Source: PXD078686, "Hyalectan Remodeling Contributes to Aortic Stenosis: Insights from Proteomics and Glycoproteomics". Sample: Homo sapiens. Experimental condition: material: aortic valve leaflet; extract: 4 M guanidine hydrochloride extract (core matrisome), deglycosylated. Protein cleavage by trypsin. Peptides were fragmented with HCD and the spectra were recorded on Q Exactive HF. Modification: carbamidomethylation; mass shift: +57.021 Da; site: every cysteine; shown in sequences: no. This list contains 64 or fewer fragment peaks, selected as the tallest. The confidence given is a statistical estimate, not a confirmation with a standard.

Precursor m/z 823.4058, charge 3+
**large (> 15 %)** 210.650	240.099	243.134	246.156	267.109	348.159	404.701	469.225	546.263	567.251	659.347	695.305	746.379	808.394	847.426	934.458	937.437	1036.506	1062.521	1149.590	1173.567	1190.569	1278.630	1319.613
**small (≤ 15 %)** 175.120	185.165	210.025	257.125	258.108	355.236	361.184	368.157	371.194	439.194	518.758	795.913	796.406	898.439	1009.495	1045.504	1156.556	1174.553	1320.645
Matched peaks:
175.120 y1
240.099 internal-EQ-H2O
243.134 internal-LE
246.156 y2
257.125 internal-QQ
258.108 internal-EQ
267.109 b2
348.159 b6++
361.184 y3
368.157 b3
371.194 internal-QLE
404.701 b7++
439.194 b4
469.225 b8++
518.758 b9++
546.263 y5
567.251 b5
659.347 y6
695.305 b6
746.379 y7
808.394 b7
847.426 y8
934.458 y9
937.437 b8
1036.506 b9
1062.521 y10
1149.590 b10
1190.569 y11
1278.630 b11
1319.613 y12
Top candidate: HETAQQLEVLEQQSTSLGQDAR - confident, 99%
Modified residues: none
Formula: C101H166N32O40
Calculated mass: 2467.1939 Da
Precursor error: +0.7 ppm
Share of listed intensity explained: 87%
Cleavages seen: 19 of 21
Organism: Homo sapiens